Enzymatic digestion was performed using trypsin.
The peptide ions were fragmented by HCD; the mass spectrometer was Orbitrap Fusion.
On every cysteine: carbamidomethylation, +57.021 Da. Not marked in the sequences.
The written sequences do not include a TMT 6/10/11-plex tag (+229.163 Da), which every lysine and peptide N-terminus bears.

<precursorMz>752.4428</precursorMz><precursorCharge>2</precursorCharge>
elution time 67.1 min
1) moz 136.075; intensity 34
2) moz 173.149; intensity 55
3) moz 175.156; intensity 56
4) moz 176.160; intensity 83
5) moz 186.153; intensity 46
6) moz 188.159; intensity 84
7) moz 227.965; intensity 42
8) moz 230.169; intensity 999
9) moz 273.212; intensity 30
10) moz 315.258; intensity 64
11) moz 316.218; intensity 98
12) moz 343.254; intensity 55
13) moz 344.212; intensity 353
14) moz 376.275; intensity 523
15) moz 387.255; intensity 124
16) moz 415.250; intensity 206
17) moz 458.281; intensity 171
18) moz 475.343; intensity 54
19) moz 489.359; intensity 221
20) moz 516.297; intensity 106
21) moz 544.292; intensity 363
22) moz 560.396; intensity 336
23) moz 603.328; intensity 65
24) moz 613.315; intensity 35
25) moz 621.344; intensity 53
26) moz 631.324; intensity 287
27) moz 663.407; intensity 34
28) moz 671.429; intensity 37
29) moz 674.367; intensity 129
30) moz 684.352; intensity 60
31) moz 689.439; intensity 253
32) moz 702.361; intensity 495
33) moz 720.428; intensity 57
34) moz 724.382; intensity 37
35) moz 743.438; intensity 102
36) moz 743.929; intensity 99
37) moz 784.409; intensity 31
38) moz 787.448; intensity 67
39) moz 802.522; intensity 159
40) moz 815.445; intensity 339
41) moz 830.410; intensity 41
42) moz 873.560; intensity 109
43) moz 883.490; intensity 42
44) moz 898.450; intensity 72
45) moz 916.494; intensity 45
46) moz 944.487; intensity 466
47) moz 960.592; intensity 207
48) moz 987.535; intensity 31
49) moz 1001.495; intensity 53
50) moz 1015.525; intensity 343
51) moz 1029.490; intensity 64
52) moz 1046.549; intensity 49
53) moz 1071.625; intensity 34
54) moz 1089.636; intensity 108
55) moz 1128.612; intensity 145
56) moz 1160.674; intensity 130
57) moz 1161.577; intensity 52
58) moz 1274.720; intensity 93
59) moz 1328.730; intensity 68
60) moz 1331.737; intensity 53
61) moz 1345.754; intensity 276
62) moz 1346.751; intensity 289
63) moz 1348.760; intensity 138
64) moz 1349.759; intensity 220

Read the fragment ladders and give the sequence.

Precursor m/z = 752.4428, charge = 2+, neutral mass = 1502.871 Da.

y ions read from the C-terminal end; the starting point is water plus a proton (19.018):
y1 376.275: +357.257 = K(+229.16)
y2 489.359: +113.084 = L/I
y3 560.396: +71.037 = A
y4 689.439: +129.043 = E
y5 802.522: +113.083 = L/I
y6 873.560: +71.038 = A
y7 960.592: +87.032 = S
y8 1089.636: +129.044 = E
y9 1160.674: +71.038 = A
MH+ minus the last y ion: 343.20 = N with the terminal +229.16

b ladder, read from the N-terminal end, beginning with a proton (1.007):
b1 344.212: +343.205 = N with the terminal +229.16
b2 415.250: +71.038 = A
b3 544.292: +129.042 = E
b4 631.324: +87.032 = S
b5 702.361: +71.037 = A
b6 815.445: +113.084 = L/I
b7 944.487: +129.042 = E
b8 1015.525: +71.038 = A
b9 1128.612: +113.087 = L/I
From the last b ion to the whole peptide (MH+ - H2O): 357.26 = K(+229.16)

Assigned peptide NAESAIEALK, theoretical mass 1502.871 Da. These steps cannot tell L from I.

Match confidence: 99%
Fragment assignments:
m/z 230.169: intact tag
m/z 316.218: a1
m/z 344.212: b1
m/z 376.275: y1
m/z 387.255: a2
m/z 415.250: b2
m/z 489.359: y2
m/z 516.297: a3
m/z 544.292: b3
m/z 560.396: y3
m/z 603.328: a4
m/z 613.315: b4-H2O
m/z 631.324: b4
m/z 671.429: y4-H2O
m/z 674.367: a5
m/z 684.352: b5-H2O
m/z 689.439: y4
m/z 702.361: b5
m/z 743.438: precursor-H2O++
m/z 743.929: precursor-NH3++
m/z 787.448: a6
m/z 802.522: y5
m/z 815.445: b6
m/z 873.560: y6
m/z 916.494: a7
m/z 944.487: b7
m/z 960.592: y7
m/z 987.535: a8
m/z 1015.525: b8
m/z 1071.625: y8-H2O
m/z 1089.636: y8
m/z 1128.612: b9
m/z 1160.674: y9